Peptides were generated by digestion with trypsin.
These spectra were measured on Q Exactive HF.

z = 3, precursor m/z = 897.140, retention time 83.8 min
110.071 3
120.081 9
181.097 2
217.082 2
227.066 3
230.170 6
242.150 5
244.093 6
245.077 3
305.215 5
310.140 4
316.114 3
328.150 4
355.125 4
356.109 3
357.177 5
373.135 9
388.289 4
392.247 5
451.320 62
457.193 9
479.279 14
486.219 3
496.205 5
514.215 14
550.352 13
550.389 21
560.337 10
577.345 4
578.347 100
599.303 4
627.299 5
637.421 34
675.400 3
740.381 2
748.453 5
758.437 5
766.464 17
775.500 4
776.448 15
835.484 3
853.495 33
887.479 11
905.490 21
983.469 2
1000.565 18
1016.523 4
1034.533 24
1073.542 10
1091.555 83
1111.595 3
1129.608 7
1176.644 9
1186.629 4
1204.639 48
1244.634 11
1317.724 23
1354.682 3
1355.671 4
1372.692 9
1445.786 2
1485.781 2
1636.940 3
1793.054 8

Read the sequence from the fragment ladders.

Precursor m/z 897.140, charge 3+, neutral mass 2688.398 Da.

Reading the y ions from the C-terminus, with water plus a proton (19.018) as the start:
y1 451.320: +432.302 = K(+304.21)
y2 550.389: +99.069 = V
y3 637.421: +87.032 = S
y4 766.464: +129.043 = E
y5 853.495: +87.031 = S
y6 1000.565: +147.070 = F
y7 1129.608: +129.043 = E
y8 1244.634: +115.026 = D
y9 1372.692: +128.058 = Q
y10 1485.781: +113.089 = L/I
Interval from the last y ion to the full peptide (MH+): 1203.62 = a gap, not read here

b ladder, read from the N-terminal end, beginning with a proton (1.007):
b1 392.247: +391.240 = S with the terminal +304.21
b2 479.279: +87.032 = S
b3 578.347: +99.068 = V
b4 675.400: +97.053 = P
b5 776.448: +101.048 = T
b6 905.490: +129.042 = E
b7 1034.533: +129.043 = E
b8 1091.555: +57.022 = G
b9 1204.639: +113.084 = L/I
b10 1317.724: +113.085 = L/I
b11 1445.786: +128.062 = Q

The match is the peptide (tmtpro)-SSVPTEEGLIQDEFSESVK(tmtpro). Its calculated mass is 2688.399 Da. The mass differences alone cannot distinguish L from I.

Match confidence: 0.99
Annotation:
120.08 Imm-F
217.08 internal-SE
227.07 internal-DE-H2O
242.15 internal-IQ
244.09 internal-QD
245.08 internal-DE
305.22 tag ion
310.14 internal-PTE-H2O
316.11 internal-EEG
328.15 internal-PTE
355.13 internal-QDE-H2O
357.18 internal-IQD
373.14 internal-QDE
392.25 b1+
451.32 y1+
457.19 internal-PTEE
479.28 b2+
486.22 internal-IQDE
514.22 internal-PTEEG
550.35 a3+
550.39 y2+
560.34 b3-H2O+
578.35 b3+
627.30 internal-PTEEGL
637.42 y3+
675.40 b4+
748.45 y4-H2O+
758.44 b5-H2O+
766.46 y4+
776.45 b5+
835.48 y5-H2O+
853.50 y5+
887.48 b6-H2O+
905.49 b6+
1000.57 y6+
1016.52 b7-H2O+
1034.53 b7+
1073.54 b8-H2O+
1091.56 b8+
1111.60 y7-H2O+
1129.61 y7+
1176.64 a9+
1186.63 b9-H2O+
1204.64 b9+
1244.63 y8+
1317.72 b10+
1354.68 y9-H2O+
1355.67 y9-NH3+
1372.69 y9+
1445.79 b11+
1485.78 y10+